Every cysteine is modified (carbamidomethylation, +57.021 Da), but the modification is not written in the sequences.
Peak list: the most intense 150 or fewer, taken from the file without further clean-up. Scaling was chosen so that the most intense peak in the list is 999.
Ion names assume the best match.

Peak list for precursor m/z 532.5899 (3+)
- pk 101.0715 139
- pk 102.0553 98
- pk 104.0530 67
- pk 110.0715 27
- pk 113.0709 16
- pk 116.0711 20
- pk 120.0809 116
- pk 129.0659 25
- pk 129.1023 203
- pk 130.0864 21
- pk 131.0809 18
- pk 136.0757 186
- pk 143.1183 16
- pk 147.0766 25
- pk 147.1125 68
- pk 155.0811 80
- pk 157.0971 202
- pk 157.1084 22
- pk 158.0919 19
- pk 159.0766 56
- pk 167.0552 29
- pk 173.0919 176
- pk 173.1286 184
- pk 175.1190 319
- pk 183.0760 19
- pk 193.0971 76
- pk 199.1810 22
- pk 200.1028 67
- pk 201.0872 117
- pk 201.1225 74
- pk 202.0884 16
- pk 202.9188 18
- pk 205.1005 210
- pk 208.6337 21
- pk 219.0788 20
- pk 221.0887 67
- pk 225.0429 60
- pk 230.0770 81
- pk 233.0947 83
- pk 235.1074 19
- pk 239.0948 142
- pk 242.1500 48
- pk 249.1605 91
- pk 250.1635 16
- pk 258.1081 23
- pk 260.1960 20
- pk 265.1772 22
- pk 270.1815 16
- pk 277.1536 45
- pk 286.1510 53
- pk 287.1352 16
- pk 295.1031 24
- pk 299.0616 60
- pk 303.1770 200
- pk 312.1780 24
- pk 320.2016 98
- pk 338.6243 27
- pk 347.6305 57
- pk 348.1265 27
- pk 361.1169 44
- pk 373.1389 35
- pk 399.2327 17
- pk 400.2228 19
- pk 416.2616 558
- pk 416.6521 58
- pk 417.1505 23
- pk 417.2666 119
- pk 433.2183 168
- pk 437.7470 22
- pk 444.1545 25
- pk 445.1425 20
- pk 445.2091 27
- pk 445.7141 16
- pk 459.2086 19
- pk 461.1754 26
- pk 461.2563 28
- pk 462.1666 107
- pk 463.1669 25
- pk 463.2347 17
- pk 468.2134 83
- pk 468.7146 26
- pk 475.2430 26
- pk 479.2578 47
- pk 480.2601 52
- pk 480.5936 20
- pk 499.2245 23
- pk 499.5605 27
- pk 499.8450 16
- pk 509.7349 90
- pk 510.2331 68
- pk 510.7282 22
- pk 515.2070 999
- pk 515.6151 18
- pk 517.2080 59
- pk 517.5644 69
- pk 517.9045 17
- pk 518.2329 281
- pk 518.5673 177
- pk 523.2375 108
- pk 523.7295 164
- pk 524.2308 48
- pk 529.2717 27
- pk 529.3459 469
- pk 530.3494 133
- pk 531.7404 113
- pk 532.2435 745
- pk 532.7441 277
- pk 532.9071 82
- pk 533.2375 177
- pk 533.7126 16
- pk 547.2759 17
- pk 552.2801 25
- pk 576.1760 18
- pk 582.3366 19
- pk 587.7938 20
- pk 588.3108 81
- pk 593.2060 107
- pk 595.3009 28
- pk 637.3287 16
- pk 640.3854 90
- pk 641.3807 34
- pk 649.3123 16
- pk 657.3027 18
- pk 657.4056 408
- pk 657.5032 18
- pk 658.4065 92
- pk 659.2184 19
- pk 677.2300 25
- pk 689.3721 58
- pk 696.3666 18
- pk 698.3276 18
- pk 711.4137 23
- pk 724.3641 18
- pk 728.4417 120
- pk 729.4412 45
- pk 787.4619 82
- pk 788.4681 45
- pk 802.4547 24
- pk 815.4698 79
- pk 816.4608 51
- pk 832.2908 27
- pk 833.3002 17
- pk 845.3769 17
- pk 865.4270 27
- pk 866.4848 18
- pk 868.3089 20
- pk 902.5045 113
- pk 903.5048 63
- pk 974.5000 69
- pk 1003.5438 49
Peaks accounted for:
mz,ion
416.2616,y3
529.3459,y4
657.4056,y5
175.1190,y1
205.1005,a2
303.1770,y2
101.0715,immonium Q
530.3494,y4 isotope
728.4417,y6
417.2666,y3 isotope
902.5045,y8
593.2060,b5
462.1666,b4
658.4065,y5 isotope
640.3854,y5-NH3
233.0947,b2
815.4698,y7
104.0530,immonium M
903.5048,y8 isotope
286.1510,y2-NH3
1003.5438,y9
729.4412,y6 isotope
361.1169,internal MDN
348.1265,b3
463.1669,b4 isotope
677.2300,b6-NH3
444.1545,b4-H2O
711.4137,y6-NH3
157.1084,y1-H2O
265.1772,y4^2+
208.6337,y3^2+
445.1425,b4-NH3
868.3089,b8
158.0919,y1-NH3
576.1760,b5-NH3
399.2327,y3-NH3
287.1352,internal SAQ
Proposed peptide: TMDNMTSSAQIIQR, probability 99%
Modified residues: none
Elemental formula: C63H110N20O24S2
Calculated monoisotopic mass: 1594.7443 Da
Precursor mass error: +2.2 ppm
Share of listed intensity explained: 33%
Protein match: RNA-binding protein 7 (RBM7, Q9Y580)
Residues: 120-133
Taxon: Homo sapiens
Precursor neutral mass: 1594.748 Da
Residues the ladder does not order: T1-M2

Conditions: The sample was taken from Homo sapiens. Conditions of this sample: strain: HEK293T; medium: DMEM with 10% fetal calf serum and 2 mM glutamine; method: Q Exactive, HCD, label-free. The proteins underwent trypsin digestion. Peptide fragmentation: HCD.